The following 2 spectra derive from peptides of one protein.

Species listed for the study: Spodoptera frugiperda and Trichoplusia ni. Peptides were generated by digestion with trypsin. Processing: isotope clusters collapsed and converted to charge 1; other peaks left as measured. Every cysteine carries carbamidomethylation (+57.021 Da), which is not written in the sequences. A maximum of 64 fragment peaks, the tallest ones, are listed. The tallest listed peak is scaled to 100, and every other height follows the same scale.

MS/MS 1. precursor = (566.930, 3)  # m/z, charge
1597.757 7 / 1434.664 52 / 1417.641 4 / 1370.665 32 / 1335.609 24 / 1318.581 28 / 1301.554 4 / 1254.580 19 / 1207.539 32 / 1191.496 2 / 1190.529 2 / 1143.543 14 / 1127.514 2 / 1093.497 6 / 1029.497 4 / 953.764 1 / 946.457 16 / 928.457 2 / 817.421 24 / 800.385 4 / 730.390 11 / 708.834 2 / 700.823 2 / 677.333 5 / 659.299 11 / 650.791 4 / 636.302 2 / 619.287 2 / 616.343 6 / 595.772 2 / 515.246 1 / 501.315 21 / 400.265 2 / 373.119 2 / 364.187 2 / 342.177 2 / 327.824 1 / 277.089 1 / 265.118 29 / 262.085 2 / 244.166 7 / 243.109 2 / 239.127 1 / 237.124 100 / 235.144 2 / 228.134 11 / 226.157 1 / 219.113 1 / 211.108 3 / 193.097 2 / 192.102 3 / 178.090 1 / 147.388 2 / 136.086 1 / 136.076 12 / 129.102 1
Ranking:
1. TYVQNM[Oxidation]ESNDTRPK, probability 99%
Annotated peaks:
y2: 244.166
y3: 400.265
y4: 501.315
y5: 616.343
y6: 730.390
y7: 817.421
y8: 946.457
y9: 1093.497
y10: 1207.539
y11: 1335.609
y12: 1434.664
b2: 265.118
b3: 364.187
y1-H2O: 129.102
y2-H2O: 226.157
y7-NH3: 800.385
y8-H2O: 928.457
y9-CH4SO: 1029.497
y10-CH4SO: 1143.543
y11-NH3: 1318.581
y11-H2O++: 659.299
y12-CH4SO: 1370.665
y12-NH3: 1417.641
y12-H2O++: 708.834
a2: 237.124
internal VQ: 228.134
internal QN: 243.109
internal NM[Oxidation]: 262.085
internal VQN: 342.177
Y immonium: 136.076

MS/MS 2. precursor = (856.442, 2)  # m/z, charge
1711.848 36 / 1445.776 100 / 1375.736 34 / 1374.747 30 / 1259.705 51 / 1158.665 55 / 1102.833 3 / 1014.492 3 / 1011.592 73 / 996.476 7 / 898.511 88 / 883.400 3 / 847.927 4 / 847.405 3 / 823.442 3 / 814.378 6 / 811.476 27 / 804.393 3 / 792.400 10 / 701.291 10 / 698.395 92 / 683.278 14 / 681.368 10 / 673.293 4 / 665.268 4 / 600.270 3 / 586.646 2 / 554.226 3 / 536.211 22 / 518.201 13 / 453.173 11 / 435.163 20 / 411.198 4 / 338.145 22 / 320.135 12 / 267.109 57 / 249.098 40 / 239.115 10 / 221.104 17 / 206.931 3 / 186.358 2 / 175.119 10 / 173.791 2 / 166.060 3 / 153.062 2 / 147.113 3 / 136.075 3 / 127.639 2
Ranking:
1. EHADTFLSLPANQLR, probability 99%
Annotated peaks:
y1: 175.119
y6: 698.395
y7: 811.476
y8: 898.511
y9: 1011.592
y10: 1158.665
y11: 1259.705
y12: 1374.747
y13: 1445.776
b2: 267.109
b3: 338.145
b4: 453.173
b5: 554.226
b6: 701.291
b7: 814.378
b9: 1014.492
y6-NH3: 681.368
b2-H2O: 249.098
b3-H2O: 320.135
b4-H2O: 435.163
b5-H2O: 536.211
b6-H2O: 683.278
b8-H2O: 883.400
b9-H2O: 996.476
a2: 239.115
a6: 673.293
p-NH3++: 847.927
internal PANQ: 411.198

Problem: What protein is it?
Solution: RNA-binding protein 28 (LOC113500134, A0A7E5W7H9, Trichoplusia ni).

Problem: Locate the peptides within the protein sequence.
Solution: TYVQNMESNDTRPK (105-118), EHADTFLSLPANQLR (422-436).

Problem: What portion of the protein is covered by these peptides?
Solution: In residues: 29 of 794, or 4%.